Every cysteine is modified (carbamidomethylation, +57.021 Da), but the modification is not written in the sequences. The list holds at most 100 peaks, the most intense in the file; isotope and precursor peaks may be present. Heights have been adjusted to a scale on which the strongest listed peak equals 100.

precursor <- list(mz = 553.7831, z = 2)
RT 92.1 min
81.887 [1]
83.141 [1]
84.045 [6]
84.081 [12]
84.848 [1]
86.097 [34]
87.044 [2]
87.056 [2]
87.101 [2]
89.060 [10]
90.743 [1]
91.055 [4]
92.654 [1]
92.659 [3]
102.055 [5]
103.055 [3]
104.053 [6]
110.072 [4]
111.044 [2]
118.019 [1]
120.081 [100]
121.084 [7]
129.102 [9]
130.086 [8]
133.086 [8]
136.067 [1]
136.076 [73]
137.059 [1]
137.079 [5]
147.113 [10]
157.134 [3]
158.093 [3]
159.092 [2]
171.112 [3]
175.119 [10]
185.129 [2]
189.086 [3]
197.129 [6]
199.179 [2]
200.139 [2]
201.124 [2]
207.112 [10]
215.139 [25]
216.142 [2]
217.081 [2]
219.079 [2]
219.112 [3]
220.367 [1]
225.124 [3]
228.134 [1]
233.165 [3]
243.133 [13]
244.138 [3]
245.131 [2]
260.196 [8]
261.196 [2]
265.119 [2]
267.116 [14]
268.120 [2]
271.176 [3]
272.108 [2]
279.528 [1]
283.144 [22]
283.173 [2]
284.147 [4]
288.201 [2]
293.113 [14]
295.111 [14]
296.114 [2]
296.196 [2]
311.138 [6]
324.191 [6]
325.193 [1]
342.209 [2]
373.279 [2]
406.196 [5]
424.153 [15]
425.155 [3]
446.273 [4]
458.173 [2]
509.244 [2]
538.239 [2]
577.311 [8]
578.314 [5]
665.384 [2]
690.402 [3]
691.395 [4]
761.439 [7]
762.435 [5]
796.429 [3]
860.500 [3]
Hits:
* FYMYEILK (possible, 50%)
* FYMYELLK (possible, 50%)
Mass alone cannot separate the I and L versions.
Explained peaks under the best match: 147.113 -> y1, 260.196 -> y2, 373.279 -> y3, 665.384 -> y5, 796.429 -> y6, 311.138 -> b2, 129.102 -> y1-H2O, 130.086 -> y1-NH3, 324.191 -> y5-H2O++, 283.144 -> a2, 215.139 -> internal EI-CO, 225.124 -> internal EI-H2O, 243.133 -> internal EI, 265.119 -> internal YE-CO, 267.116 -> internal YM-CO, 293.113 -> internal YE, 295.111 -> internal YM, 406.196 -> internal YEI, 424.153 -> internal MYE, 458.173 -> internal YMY, 84.045 -> immonium E-H2O, 84.081 -> immonium K-NH3, 86.097 -> immonium L/I, 102.055 -> immonium E, 104.053 -> immonium M, 120.081 -> immonium F, 136.076 -> immonium Y, 87.101 -> immonium L/I M+1, 121.084 -> immonium F M+1, 137.079 -> immonium Y M+1, 216.142 -> internal EI-CO M+1, 244.138 -> internal EI M+1, 261.196 -> y2 M+1, 268.120 -> internal YM-CO M+1, 284.147 -> a2 M+1, 296.114 -> internal YM M+1, 425.155 -> internal MYE M+1

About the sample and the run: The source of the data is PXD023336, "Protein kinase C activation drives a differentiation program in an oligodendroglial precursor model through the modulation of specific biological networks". Sample from Homo sapiens. Experimental condition: strain: MO3.13 oligodendroglial cell line; material: cells; treatment: untreated control; medium: DMEM high glucose with 10% FBS. Digested with trypsin. For these measurements the instrument was Q Exactive and fragmentation was done by HCD.